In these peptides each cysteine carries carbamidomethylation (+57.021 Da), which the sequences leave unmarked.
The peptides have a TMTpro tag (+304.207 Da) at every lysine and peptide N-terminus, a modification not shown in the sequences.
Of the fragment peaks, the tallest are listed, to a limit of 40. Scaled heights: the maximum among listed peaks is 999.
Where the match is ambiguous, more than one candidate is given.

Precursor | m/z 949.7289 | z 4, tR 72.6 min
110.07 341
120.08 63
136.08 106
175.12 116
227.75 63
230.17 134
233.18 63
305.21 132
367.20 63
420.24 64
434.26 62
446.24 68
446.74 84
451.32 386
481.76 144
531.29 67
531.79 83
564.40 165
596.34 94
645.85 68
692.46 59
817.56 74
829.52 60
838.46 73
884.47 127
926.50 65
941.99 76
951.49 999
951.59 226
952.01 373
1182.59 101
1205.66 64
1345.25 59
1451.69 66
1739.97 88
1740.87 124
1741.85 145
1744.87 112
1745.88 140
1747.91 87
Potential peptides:
* YQHTGAVLDCAFYDPTHAWSGGLDHQLK (good)
Molecular formula: C159[13C]14H253N41[15N]4O49S; Explained intensity: 35%; Bond coverage: 10 of 27; Source protein: Mitotic checkpoint protein BUB3 (BUB3, O43684); Species: Homo sapiens; Precursor neutral mass: 3794.886 Da; Stretches of unproven order: Y1-Q2, T4-G5, L8-W19, S20-D24
Marked peaks: {"y(1)": 451.32, "immonium H": 110.07, "y(2)": 564.40, "b(6) 2+": 481.76, "whole tag": 305.21, "immonium Y": 136.08, "b(2)": 596.34, "b(7) 2+ isotope": 531.79, "b(5) 2+": 446.24, "b(7) 2+": 531.29, "y(9) 3+": 420.24, "b(3) 2+": 367.20, "immonium F": 120.08, "y(4)": 829.52, "y(3)": 692.46}

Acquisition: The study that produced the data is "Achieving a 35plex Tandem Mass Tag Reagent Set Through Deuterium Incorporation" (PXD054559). The specimen is from Homo sapiens. The sample: material: cells. Peptides were generated by digestion with trypsin. These are HCD spectra.